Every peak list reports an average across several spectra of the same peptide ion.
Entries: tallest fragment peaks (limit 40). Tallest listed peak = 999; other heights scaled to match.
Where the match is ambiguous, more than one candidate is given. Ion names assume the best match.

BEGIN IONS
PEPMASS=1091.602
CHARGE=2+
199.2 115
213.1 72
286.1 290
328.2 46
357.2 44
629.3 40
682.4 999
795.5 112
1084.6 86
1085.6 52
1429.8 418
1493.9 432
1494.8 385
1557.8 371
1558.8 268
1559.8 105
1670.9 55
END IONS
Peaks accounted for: 682.4 (y6), 795.5 (y7 +L), 1084.6 (y10 +AM[+15.9949]A), 1557.8 (y15), 1670.9 (y16 +I), 357.2 (y3-H2O), 199.2 (a2), 1085.6 (y10+i), 1558.8 (y15+i)
Assignment: LLDAVIPM[+15.9949]SAAAM[+15.9949]ALPPLSIR
Chance of being right: 0.90
Chemical formula: C97H168N24O28S2; Order not shown by the fragments: L1-V5, P7-A11, A12-A14, P16-R21

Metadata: Material from Zea mays was analysed. For these spectra the fragmentation method was HCD. Expect fragment mass errors of up to 0.5 m/z.